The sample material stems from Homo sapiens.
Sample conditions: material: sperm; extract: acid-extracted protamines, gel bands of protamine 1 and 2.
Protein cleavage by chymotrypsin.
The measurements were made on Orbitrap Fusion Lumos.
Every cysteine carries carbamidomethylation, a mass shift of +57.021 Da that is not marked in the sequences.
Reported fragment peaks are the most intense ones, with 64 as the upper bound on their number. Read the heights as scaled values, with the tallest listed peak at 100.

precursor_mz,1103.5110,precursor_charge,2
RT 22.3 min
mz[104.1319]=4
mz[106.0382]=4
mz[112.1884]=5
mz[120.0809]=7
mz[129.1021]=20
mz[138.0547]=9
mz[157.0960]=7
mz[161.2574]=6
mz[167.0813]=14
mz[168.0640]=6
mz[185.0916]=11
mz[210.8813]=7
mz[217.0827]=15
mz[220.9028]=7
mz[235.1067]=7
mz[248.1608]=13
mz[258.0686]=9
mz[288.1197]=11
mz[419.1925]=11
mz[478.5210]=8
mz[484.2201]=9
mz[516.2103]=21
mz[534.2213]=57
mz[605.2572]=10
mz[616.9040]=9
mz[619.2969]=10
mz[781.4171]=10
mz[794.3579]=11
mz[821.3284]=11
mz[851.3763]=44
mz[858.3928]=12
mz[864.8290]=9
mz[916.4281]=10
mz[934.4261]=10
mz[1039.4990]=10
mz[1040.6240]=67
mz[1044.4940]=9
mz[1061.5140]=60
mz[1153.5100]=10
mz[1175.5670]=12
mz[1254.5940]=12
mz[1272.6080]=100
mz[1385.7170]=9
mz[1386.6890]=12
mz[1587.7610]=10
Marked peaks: y2 +KT (248.1608) | y7 (794.3579) | y8 +G (851.3763) | y10 +PI (1061.5140) | y11 +N (1175.5670) | y12 +P (1272.6080) | y13 +I (1385.7170) | y15 +SD (1587.7610) | b2 +TD (217.0827) | b3 +A (288.1197) | b8 (821.3284) | b9 +I (934.4261) | y10-17 (1044.4940) | y12-18 (1254.5940) | int PS-28 (157.0960) | int PS-18 (167.0813) | int PS (185.0916) | int SF (235.1067) | int PSFS (419.1925) | int PSFSD (534.2213) | immonium F (120.0809)
Match: TDAPSFSDIPNPIGSENSEKT [firm, 99%]
PTMs: none | Monoisotopic mass: 2205.0073 Da | Precursor mass error: +0.1 ppm | Taxon: Bos taurus | Measured neutral mass: 2205.007 Da | Cleavage: one end was not made by the enzyme | Residues the ladder does not order: T1-D2, P4-F6, S7-D8, P12-I13, S15-E19, K20-T21